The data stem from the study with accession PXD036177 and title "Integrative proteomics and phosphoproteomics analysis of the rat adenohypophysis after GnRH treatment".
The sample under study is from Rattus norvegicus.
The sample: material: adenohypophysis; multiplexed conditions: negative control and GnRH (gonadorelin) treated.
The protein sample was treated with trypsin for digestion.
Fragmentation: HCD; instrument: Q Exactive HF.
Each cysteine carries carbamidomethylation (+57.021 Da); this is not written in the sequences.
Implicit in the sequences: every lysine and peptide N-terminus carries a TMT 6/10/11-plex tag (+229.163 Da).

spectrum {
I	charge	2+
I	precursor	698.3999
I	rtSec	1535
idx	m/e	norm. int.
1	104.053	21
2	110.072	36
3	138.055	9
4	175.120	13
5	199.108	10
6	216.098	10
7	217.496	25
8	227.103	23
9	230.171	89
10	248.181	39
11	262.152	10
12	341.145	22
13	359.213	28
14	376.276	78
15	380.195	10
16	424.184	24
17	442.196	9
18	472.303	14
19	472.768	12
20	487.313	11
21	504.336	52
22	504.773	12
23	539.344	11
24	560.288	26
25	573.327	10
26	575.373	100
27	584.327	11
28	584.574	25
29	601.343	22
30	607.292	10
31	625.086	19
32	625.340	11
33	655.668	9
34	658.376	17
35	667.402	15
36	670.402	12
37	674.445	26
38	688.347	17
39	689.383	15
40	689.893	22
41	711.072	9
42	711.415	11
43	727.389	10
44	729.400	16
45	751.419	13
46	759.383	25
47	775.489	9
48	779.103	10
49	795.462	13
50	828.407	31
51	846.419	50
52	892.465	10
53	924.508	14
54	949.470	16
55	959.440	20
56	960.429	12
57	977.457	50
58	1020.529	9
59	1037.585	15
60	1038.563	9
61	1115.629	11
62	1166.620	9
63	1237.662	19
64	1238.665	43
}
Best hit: ELEQYQK - 99%
Precursor error: +3.0 ppm
Explained intensity: 30%
Backbone bonds with an ion: 6 of 6
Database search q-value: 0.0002
Species: Rattus norvegicus
Peak annotations: y1 = 376.276, y2 = 504.336, y3 = 667.402, y4 = 795.462, y5 = 924.508, y6 = 1037.585, b1 = 359.213, b2 = 472.303, b3 = 601.343, b4 = 729.400, b5 = 892.465, b6 = 1020.529, y2-NH3 = 487.313, precursor-NH3(2+) = 689.893, whole tag = 230.171
Another precursor seems to contribute: NTDQASMPENTVAQK/3 at m/z 698.03, with b3 = 560.288, y3 = 575.373, y4 = 674.445, b4 = 688.347, b5 = 759.383, y5 = 775.489, b6 = 846.419, b7 = 977.457, y8 = 1115.629